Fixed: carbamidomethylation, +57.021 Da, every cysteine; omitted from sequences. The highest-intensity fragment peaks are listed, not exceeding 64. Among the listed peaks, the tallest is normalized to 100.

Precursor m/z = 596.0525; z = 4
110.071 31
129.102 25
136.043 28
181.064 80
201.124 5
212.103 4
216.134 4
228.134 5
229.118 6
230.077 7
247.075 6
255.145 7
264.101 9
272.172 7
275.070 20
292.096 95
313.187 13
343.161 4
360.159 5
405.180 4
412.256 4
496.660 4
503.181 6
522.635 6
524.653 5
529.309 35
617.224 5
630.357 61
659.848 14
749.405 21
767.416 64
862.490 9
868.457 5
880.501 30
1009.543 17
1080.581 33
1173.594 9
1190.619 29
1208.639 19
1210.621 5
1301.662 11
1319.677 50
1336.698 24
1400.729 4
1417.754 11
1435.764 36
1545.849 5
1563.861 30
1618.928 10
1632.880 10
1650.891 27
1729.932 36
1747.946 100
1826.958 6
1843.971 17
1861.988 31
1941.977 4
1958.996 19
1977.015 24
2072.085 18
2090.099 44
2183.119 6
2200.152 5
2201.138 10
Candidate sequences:
1) M(+31.99)QLDNPSKVQQAELHTGSLPR, 85%
2) none of these, 15%
Precursor error: +0.2 ppm; Matched intensity: 85%; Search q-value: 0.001; Protein match: Acetyl-CoA carboxylase 1 (ACACA, Q13085); Location: 818-838; Species: Homo sapiens; Measured neutral mass: 2380.181 Da; Residues the ladder does not order: M1-Q2, G17-L19, P20-R21
Peaks accounted for: 110.07 imm H, 136.04 a1, 201.12 SL internal, 212.10 NP internal, 216.13 SK internal, 228.13 y4-NH3^2, 229.12 LD internal, 230.08 DN internal, 255.15 y2-NH3, 264.10 a2, 272.17 y2, 275.07 b2-NH3, 292.10 b2, 313.19 PSK internal, 343.16 LDN internal, 405.18 b3, 412.26 PSKV internal, 503.18 b4-NH3, 529.31 y5, 617.22 b5-NH3, 630.36 y6, 659.85 y12-H2O^2, 749.41 y7-H2O, 767.42 y7, 862.49 y8-H2O, 880.50 y8, 1009.54 y9, 1080.58 y10, 1190.62 y11-H2O, 1208.64 y11, 1319.68 y12-NH3, 1336.70 y12, 1417.75 y13-H2O, 1435.76 y13, 1545.85 y14-H2O, 1563.86 y14, 1632.88 y15-H2O, 1650.89 y15, 1729.93 y16-H2O, 1747.95 y16, 1843.97 y17-H2O, 1861.99 y17, 1959.00 y18-H2O, 1977.02 y18, 2072.09 y19-H2O, 2090.10 y19, 2200.15 y20-H2O, 2201.14 y20-NH3

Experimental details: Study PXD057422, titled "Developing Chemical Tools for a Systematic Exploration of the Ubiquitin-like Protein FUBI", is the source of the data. Organism of origin: Homo sapiens. Experimental condition: strain: HEK293T; material: cell lysate pulldown; extract: neutravidin affinity pulldown. The peptides come from proteins digested with trypsin. The peptides were measured on Orbitrap Exploris 480. The peak lists were processed by MaxQuant, which moves fragments of known charge to their 1+ m/z.